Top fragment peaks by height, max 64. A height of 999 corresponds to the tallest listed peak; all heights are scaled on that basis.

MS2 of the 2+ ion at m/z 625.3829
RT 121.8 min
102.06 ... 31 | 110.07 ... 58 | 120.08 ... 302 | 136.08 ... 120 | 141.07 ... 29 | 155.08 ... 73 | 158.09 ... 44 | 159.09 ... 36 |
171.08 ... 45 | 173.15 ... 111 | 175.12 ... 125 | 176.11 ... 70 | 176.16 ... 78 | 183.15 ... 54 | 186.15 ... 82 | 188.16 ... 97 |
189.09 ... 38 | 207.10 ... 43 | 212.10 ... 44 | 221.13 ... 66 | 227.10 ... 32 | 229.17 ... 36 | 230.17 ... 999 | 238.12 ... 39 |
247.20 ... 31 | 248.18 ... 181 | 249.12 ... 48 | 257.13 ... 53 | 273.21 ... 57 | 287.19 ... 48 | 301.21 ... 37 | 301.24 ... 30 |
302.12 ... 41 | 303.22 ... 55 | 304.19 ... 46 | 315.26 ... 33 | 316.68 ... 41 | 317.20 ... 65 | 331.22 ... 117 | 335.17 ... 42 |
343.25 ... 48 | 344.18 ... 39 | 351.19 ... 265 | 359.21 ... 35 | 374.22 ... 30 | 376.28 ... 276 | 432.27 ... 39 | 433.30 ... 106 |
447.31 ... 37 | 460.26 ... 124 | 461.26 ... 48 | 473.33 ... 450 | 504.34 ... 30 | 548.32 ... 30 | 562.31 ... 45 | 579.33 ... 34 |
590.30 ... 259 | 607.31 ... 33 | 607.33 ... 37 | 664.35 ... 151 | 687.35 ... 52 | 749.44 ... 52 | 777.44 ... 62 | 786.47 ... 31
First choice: [TMT6plex]-TEFGLPK[TMT6plex]
P(correct): 99%
Runners-up: none in contention
PTMs: a TMT 6/10/11-plex tag on the N-terminus and a TMT 6/10/11-plex tag on K7 | Monoisotopic mass: 1248.7484 Da | Error: +2.3 ppm | Explained intensity: 46% | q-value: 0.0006 | Precursor neutral mass: 1248.751 Da | Order not shown by the fragments: none
Labelled peaks:
102.06,immonium E
120.08,immonium F
230.17,tag ion
303.22,a1
331.22,b1
376.28,y1
432.27,a2
460.26,b2
473.33,y2
579.33,a3
607.33,b3
664.35,b4
749.44,a5
777.44,b5

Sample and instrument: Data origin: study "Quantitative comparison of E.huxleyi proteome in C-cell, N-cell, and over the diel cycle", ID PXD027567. The sample is from Emiliania huxleyi. The digestion used trypsin. Mass spectrometer: Q Exactive HF. Fragmentation method: HCD.